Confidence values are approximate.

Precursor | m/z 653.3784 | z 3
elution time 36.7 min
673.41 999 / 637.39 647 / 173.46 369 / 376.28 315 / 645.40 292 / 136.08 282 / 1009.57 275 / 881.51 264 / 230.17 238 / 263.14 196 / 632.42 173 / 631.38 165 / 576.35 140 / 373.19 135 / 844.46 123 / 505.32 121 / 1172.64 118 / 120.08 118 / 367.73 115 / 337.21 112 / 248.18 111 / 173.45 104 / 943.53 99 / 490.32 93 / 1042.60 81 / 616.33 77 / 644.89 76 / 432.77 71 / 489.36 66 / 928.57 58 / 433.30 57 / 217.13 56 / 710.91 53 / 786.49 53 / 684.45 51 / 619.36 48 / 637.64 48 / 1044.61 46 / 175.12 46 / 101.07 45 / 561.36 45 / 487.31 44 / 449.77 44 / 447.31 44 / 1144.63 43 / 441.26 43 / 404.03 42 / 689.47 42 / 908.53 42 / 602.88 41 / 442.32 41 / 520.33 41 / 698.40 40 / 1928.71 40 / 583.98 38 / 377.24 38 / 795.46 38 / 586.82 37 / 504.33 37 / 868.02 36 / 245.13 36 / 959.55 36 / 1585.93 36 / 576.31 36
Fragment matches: y1 376.28, y2 505.32, y3 576.35, y4 673.41, y4 2+ 337.21, y5 786.49, b1 377.24, b2 490.32, b3 637.39, b5 881.51, b6 1009.57, b7 1172.64, y2-H2O 487.31, a7 1144.63, internal-FP-CO 217.13, internal-FP 245.13, internal-PFQ 373.19, immonium Q 101.07, immonium F 120.08, immonium Y 136.08, whole tag 230.17
Interpretation: [TMT6plex]-FLFPFQYLPAEK[TMT6plex], 99%
Modified residues: a TMT 6/10/11-plex tag on the N-terminus and a TMT 6/10/11-plex tag on K12 | Chemical formula: C93[13C]8H146N16[15N]2O21 | Calculated monoisotopic mass: 1957.1119 Da | Mass error: +0.7 ppm | Explained intensity: 56% | Cleavages seen: 10 of 11 | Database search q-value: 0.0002 | Source protein: Fer-1-like protein 6 (FER1L6, Q2WGJ9) | Species: Homo sapiens | Residues whose order the peaks leave open: P4-F5

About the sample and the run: In terms of species, the sample is from Homo sapiens. Sample details: material: sperm from semen; clinical group: normal. Proteolysis was carried out with trypsin. MS2 spectra: HCD, acquired on Orbitrap Fusion.